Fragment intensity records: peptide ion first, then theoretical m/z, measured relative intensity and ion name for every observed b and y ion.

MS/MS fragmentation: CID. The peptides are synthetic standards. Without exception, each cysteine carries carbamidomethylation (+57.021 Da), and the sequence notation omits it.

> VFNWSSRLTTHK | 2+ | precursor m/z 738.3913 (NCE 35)
247.1441[10](b2) 284.1717[14](y2) 361.1870[16](b3) 378.2298[1](y6^2+) 385.2194[16](y3)
439.2194[2](b7^2+) 465.2618[2](y8^2+) 486.2671[16](y4) 546.2853[2](b9^2+) 547.2664[10](b4)
558.3015[14](y9^2+) 596.8091[2](b10^2+) 599.3511[20](y5) 615.3229[62](y10^2+) 634.2984[14](b5)
665.3386[84](b11^2+) 688.8571[23](y11^2+) 721.3304[34](b6) 755.4523[13](y6) 842.4843[22](y7)
877.4315[28](b7) 929.5163[55](y8) 990.5156[30](b8) 1091.5632[63](b9) 1115.5956[19](y9)
1192.6110[100](b10) 1229.6385[18](y10) 1329.6698[43](b11) 1376.7069[1](y11)

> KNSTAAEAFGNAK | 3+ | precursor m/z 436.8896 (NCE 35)
147.1128[1](y1) 195.1108[1](y4^2+) 216.1161[1](b4^2+) 218.1499[1](y2) 243.1452[1](b2)
251.6346[1](b5^2+) 268.6450[18](y5^2+) 287.1532[9](b6^2+) 304.1635[31](y6^2+) 330.1772[2](b3)
332.1928[3](y3) 351.6745[32](b7^2+) 368.6848[16](y7^2+) 387.1931[100](b8^2+) 389.2143[73](y4)
404.2034[10](y8^2+) 431.2249[2](b4) 460.7273[61](b9^2+) 489.2380[3](b10^2+) 490.2458[1](y10^2+)
502.2620[14](b5) 533.7618[1](y11^2+) 536.2827[84](y5) 546.2595[2](b11^2+) 573.2991[18](b6)
581.7780[5](b12^2+) 607.3198[36](y6) 702.3417[27](b7) 736.3624[6](y7) 773.3788[18](b8)
807.3995[1](y8) 920.4472[1](b9)

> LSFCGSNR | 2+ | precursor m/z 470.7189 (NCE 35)
175.1190[5](y1) 201.1234[12](b2) 217.1113[2](y4^2+) 289.1619[1](y2) 297.1266[1](y5^2+)
348.1918[100](b3) 370.6609[17](y6^2+) 376.1939[4](y3) 414.1769[7](y7^2+) 433.2154[20](y4)
508.2224[9](b4) 565.2439[2](b5) 593.2460[2](y5) 652.2759[1](b6) 740.3145[10](y6)
766.3188[2](b7) 827.3464[2](y7)

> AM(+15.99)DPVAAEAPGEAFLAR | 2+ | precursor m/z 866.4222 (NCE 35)
246.1561[1](y2) 334.1067[6](b3) 359.2401[4](y3) 431.1595[2](b4) 466.2534[2](y9^2+)
506.3085[7](y4) 530.2279[13](b5) 566.2933[1](y11^2+) 577.3456[23](y5) 601.2650[33](b6)
651.3461[1](y13^2+) 672.3021[42](b7) 699.8724[34](y14^2+) 706.3882[2](y6) 757.3859[14](y15^2+)
763.4097[5](y7) 801.3447[54](b8) 830.9036[2](y16^2+) 860.4625[100](y8) 872.3818[13](b9)
931.4996[96](y9) 969.4346[2](b10) 1026.4561[1](b11) 1060.5422[77](y10) 1131.5793[76](y11)
1155.4987[8](b12) 1202.6165[48](y12) 1226.5358[6](b13) 1301.6848[3](y13) 1373.6042[5](b14)
1398.7375[17](y14) 1486.6882[5](b15) 1513.7645[8](y15) 1557.7253[6](b16)

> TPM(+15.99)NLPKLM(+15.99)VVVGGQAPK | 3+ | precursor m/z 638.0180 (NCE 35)
199.1077[2](b2) 222.1343[1](y4^2+) 244.1656[10](y2) 279.1557[1](y6^2+) 315.2027[3](y3)
328.6899[6](y7^2+) 346.1431[3](b3) 378.2242[2](y8^2+) 443.2613[3](y4) 456.2546[2](b8^2+)
460.1860[6](b4) 500.2827[12](y5) 501.2761[5](y10^2+) 529.7723[11](b9^2+) 557.3042[72](y6)
573.2701[51](b5) 579.3065[8](b10^2+) 628.8407[46](b11^2+) 656.3726[81](y7) 670.3229[100](b6)
670.3920[100](y13^2+) 678.3749[18](b12^2+) 706.8856[4](b13^2+) 726.9340[13](y14^2+) 735.3964[3](b14^2+)
755.4410[37](y8) 783.9554[32](y15^2+) 798.4178[5](b7) 799.4257[7](b15^2+) 834.9442[9](b16^2+)
854.5094[18](y9) 857.4731[47](y16^2+) 883.4706[6](b17^2+) 905.9995[6](y17^2+) 911.5019[4](b8)
1001.5448[5](y10) 1058.5374[3](b9) 1114.6289[2](y11) 1157.6057[2](b10) 1242.7239[1](y12)
1256.6741[2](b11) 1339.7766[1](y13) 1469.7855[1](b14)

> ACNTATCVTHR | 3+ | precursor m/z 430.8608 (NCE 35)
175.1190[2](y1) 207.1164[1](y3^2+) 232.0750[14](b2) 312.1779[1](y2) 336.6660[3](y5^2+)
346.1180[1](b3) 387.1898[5](y6^2+) 413.2256[26](y3) 422.7083[15](y7^2+) 447.1656[1](b4)
473.2322[14](y8^2+) 512.2939[6](y4) 518.2028[2](b5) 530.2537[100](y9^2+) 558.7317[2](b10^2+)
619.2504[1](b6) 672.3246[2](y5) 773.3723[2](y6) 779.2811[1](b7) 844.4094[1](y7)
878.3495[1](b8)

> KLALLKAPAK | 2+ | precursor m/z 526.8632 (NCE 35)
218.1499[3](y2) 242.1863[13](b2) 270.1994[2](b5^2+) 313.2234[6](b3) 314.2130[2](y6^2+)
315.2027[27](y3) 334.2469[1](b6^2+) 370.7551[5](y7^2+) 386.2398[36](y4) 406.2737[25](y8^2+)
418.2918[3](b8^2+) 426.3075[25](b4) 453.8104[11](b9^2+) 462.8157[100](y9^2+) 514.3348[32](y5)
539.3915[22](b5) 627.4188[46](y6) 667.4865[20](b6) 738.5236[23](b7) 740.5029[27](y7)
811.5400[94](y8) 835.5764[3](b8) 906.6135[25](b9) 924.6241[61](y9)

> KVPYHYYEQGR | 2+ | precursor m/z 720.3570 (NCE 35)
228.1707[1](b2) 232.1404[1](y2) 325.2234[1](b3) 326.6561[1](y5^2+) 360.1990[3](y3)
476.7172[7](y7^2+) 488.2867[1](b4) 489.2416[3](y4) 558.2489[2](y8^2+) 606.7753[100](y9^2+)
625.3456[2](b5) 633.3011[1](b10^2+) 652.3049[8](y5) 656.3094[20](y10^2+) 788.4090[1](b6)
815.3682[10](y6) 951.4723[1](b7) 952.4272[8](y7) 1080.5149[2](b8) 1115.4905[2](y8)
1212.5432[18](y9) 1265.5950[1](b10) 1311.6117[1](y10)

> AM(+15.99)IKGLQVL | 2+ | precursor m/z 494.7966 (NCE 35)
219.0798[5](b2) 231.1703[13](y2) 259.1438[1](b5^2+) 329.2183[1](y6^2+) 332.1638[4](b3)
359.2289[3](y3) 379.7151[20](b7^2+) 385.7604[1](y7^2+) 429.2493[100](b8^2+) 459.2781[2](y8^2+)
460.2588[3](b4) 472.3130[5](y4) 517.2803[1](b5) 529.3344[1](y5) 630.3643[5](b6)
657.4294[4](y6) 758.4229[37](b7) 770.5134[9](y7) 857.4913[10](b8) 917.5488[1](y8)

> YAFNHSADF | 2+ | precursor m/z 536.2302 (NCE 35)
166.0863[19](y1) 235.1077[34](b2) 281.1132[29](y2) 317.1426[1](b5^2+) 352.1503[1](y3)
360.6586[1](b6^2+) 382.1761[6](b3) 396.1772[1](b7^2+) 419.1799[9](y7^2+) 439.1823[9](y4)
453.6907[100](b8^2+) 454.6985[3](y8^2+) 496.2191[3](b4) 576.2413[5](y5) 633.2780[9](b5)
690.2842[14](y6) 720.3100[4](b6) 791.3471[46](b7) 837.3526[73](y7) 906.3741[65](b8)
908.3897[9](y8)